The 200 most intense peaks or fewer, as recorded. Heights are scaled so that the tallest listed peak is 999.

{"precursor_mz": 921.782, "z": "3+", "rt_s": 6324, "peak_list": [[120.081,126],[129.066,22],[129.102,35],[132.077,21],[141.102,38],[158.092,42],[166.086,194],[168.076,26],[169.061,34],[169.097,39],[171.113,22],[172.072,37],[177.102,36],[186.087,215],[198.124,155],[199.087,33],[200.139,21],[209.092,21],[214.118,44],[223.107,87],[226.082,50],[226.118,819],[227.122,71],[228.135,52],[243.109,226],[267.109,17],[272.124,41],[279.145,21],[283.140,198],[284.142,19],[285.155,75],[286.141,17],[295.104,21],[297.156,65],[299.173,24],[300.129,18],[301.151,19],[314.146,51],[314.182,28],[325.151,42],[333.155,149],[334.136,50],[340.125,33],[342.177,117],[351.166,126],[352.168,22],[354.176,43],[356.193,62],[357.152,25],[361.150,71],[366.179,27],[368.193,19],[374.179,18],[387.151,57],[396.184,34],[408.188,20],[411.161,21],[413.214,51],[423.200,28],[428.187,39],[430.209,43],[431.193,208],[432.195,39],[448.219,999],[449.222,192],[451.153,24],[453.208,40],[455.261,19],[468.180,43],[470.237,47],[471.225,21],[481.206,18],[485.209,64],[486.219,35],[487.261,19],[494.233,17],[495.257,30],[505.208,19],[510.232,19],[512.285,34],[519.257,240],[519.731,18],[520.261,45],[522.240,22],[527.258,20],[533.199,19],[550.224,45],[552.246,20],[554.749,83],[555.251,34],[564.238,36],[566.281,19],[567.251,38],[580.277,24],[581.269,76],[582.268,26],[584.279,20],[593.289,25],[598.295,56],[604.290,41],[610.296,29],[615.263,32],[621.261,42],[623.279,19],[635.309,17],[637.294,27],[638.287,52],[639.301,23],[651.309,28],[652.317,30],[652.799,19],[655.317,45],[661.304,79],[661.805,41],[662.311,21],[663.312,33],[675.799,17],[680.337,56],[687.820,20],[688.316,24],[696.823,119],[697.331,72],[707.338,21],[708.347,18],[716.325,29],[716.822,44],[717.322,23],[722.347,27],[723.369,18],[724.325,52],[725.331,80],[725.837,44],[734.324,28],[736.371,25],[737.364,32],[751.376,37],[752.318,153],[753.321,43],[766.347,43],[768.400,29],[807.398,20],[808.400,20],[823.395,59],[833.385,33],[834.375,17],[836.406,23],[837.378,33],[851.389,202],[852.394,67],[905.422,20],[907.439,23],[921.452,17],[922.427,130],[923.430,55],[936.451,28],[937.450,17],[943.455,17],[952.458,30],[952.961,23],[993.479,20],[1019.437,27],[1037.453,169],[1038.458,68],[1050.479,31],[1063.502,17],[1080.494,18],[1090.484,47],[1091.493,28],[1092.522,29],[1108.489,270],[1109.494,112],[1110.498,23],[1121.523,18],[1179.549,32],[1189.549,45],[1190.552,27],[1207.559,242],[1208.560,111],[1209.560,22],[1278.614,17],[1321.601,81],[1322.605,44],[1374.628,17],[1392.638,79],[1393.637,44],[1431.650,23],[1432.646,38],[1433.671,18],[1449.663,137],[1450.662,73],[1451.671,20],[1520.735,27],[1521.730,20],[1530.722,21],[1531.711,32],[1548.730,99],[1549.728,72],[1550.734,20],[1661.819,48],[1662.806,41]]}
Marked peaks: 166.086 y1 +F, 223.107 y2 +G, 351.166 y3 +Q, 448.219 y4 +P, 519.257 y5 +A, 272.124 b3 +DGV, 387.151 b4 +D, 486.219 b5 +V, 615.263 b6 +E, 752.318 b7 +H, 851.389 b8 +V, 1037.453 b10 +AD, 1108.489 b11 +A, 554.749 b11^2, 1207.559 b12 +V, 1321.601 b13 +N, 661.304 b13^2, 1392.638 b14 +A, 696.823 b14^2, 1449.663 b15 +G, 725.331 b15^2, 1548.730 b16 +V, 1661.819 b17 +L, 952.458 b20^2 +GNA, 333.155 y3-18, 334.136 y3-17, 430.209 y4-18, 431.193 y4-17, 833.385 b8-18, 1019.437 b10-18, 1090.484 b11-18, 1189.549 b12-18, 1374.628 b14-18, 687.820 b14-18^2, 688.316 b14-17^2, 1431.650 b15-18, 1432.646 b15-17, 716.325 b15-18^2, 716.822 b15-17^2, 1530.722 b16-18, 1531.711 b16-17, 766.347 b16-17^2, 943.455 b20-18^2, 724.325 a7, 823.395 a8, 1080.494 a11, 1520.735 a16, 129.066 int. AG, 141.102 int. AP-28, 158.092 int. NA-28, 169.097 int. AP, 171.113 int. VA, 172.072 int. GN, 186.087 int. NA, 198.124 int. PQ-28, 200.139 int. QV-28, 214.118 int. VN, 226.118 int. PQ, 228.135 int. QV, 243.109 int. NQ, 267.109 int. EH, 283.140 int. PQG, 285.155 int. AVN, 286.141 int. VAD, 297.156 int. APQ, 299.173 int. QVA, 300.129 int. NAN, 314.146 int. ANQ, 342.177 int. NQV, 354.176 int. APQG, 356.193 int. AVNA, 357.152 int. GNAN, 366.179 int. VEH, 413.214 int. ANQV, 423.200 int. HVAD, 428.187 int. NANQ, 481.206 int. DVEH, 120.081 Imm-F, 227.122 int. PQ M+1, 284.142 int. PQG M+1, 352.168 y3 M+1, 432.195 y4-17 M+1, 449.222 y4 M+1, 520.261 y5 M+1, 555.251 b11^2 M+1, 661.805 b13^2 M+1, 662.311 b13^2 M+2, 697.331 b14^2 M+1, 717.322 b15-17^2 M+1, 725.837 b15^2 M+1, 753.321 b7 M+1, 852.394 b8 M+1, 952.961 b20^2 M+1, 1038.458 b10 M+1, 1091.493 b11-18 M+1, 1109.494 b11 M+1, 1110.498 b11 M+2, 1190.552 b12-18 M+1, 1208.560 b12 M+1, 1209.560 b12 M+2, 1322.605 b13 M+1, 1393.637 b14 M+1, 1450.662 b15 M+1, 1451.671 b15 M+2, 1521.730 a16 M+1, 1549.728 b16 M+1, 1550.734 b16 M+2
Best hit: DGVDVEHVADAVNAGVLGNANQVAPQGF 0.99
Modifications: none | Monoisotopic mass: 2762.3260 Da | Explained intensity: 76% | Backbone bonds with an ion: 20 of 27 | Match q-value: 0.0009 | Precursor neutral mass: 2762.324 Da | Order not fixed by the main ion series: D1-V3, A9-D10, G18-A20, N21-V23

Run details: The sample: strain: CEA10; material: resting conidia. The proteins were cleaved with trypsin. Mass spectrometer: Q Exactive.